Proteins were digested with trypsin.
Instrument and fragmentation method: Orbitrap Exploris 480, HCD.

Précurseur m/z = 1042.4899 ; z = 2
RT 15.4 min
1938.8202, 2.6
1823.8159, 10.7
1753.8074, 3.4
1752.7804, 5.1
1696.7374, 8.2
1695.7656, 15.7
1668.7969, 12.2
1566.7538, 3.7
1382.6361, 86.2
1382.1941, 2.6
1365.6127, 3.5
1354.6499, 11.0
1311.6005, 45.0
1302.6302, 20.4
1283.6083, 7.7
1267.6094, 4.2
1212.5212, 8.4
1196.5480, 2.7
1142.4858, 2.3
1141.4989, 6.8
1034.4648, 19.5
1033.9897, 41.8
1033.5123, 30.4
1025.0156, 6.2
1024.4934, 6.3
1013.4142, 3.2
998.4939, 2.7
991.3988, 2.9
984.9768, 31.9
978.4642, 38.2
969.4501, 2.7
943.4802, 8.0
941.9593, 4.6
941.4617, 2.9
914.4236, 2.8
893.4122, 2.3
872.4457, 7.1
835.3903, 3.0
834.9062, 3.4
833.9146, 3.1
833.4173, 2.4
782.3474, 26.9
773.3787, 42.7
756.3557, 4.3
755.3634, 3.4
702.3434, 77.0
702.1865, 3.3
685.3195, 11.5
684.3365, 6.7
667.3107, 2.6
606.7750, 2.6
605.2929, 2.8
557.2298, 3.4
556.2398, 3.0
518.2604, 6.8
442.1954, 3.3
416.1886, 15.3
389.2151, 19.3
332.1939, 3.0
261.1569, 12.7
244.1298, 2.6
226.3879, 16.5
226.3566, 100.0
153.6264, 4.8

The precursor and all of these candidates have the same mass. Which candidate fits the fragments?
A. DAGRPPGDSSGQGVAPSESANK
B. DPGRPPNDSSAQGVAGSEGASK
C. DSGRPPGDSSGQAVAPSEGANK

Option: C; peptide: DSGRPPGDSSGQAVAPSEGANK. Count of matched b and y ions: 6 for A, 2 for B and 27 for C.

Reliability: 99%
Peak identities:
244.1298 → y2-NH3
261.1569 → y2
332.1939 → y3
389.2151 → y4
416.1886 → b4
442.1954 → int. PSEGA
518.2604 → y5
556.2398 → int. PSEGAN
605.2929 → y6
606.7750 → b13^2
667.3107 → b7
684.3365 → y7-H2O
685.3195 → y7-NH3
702.3434 → y7
755.3634 → y8-H2O
756.3557 → y8-NH3
773.3787 → y8
782.3474 → b8
834.9062 → y18^2
872.4457 → y9
941.4617 → y20^2
941.9593 → y20^2 13C
943.4802 → y10
969.4501 → b21^2
984.9768 → y21^2
1013.4142 → b11
1033.9897 → precursor-NH3^2
1141.4989 → b12
1212.5212 → b13
1283.6083 → a14
1302.6302 → y14
1311.6005 → b14
1365.6127 → b15-NH3
1382.6361 → b15
1668.7969 → y18
1695.7656 → b18
1752.7804 → b19
1823.8159 → b20